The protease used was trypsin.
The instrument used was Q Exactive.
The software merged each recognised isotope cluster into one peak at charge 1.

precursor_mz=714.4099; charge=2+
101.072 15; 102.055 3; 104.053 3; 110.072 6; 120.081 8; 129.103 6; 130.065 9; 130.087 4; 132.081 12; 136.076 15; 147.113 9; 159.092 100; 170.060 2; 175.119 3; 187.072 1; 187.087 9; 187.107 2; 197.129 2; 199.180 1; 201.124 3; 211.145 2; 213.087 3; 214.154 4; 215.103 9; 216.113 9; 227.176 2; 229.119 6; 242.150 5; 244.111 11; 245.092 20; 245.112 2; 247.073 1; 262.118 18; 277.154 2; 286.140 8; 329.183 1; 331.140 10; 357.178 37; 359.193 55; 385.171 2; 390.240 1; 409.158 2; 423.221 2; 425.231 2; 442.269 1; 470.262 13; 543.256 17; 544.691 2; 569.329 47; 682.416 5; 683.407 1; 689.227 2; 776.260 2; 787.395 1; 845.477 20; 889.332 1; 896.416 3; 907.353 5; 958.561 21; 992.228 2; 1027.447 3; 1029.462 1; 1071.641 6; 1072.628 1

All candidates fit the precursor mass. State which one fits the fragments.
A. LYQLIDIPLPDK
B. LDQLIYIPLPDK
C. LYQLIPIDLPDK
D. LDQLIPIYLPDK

B.

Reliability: very high
Assignments: 359.193 y3; 569.329 y5; 357.178 b3; 958.561 y8; 845.477 y7; 136.076 immonium Y; 101.072 immonium Q; 470.262 b4; 147.113 y1; 229.119 b2; 129.103 y1-H2O; 1071.641 y9; 242.150 internal QL; 682.416 y6; 214.154 internal QL-CO; 130.087 y1-NH3; 201.124 a2; 213.087 internal PD; 277.154 internal IY; 423.221 internal PLPD; 227.176 internal LI; 245.112 y2-NH3; 211.145 internal IP; 390.240 internal LIY; 329.183 a3; 442.269 a4; 199.180 internal LI-CO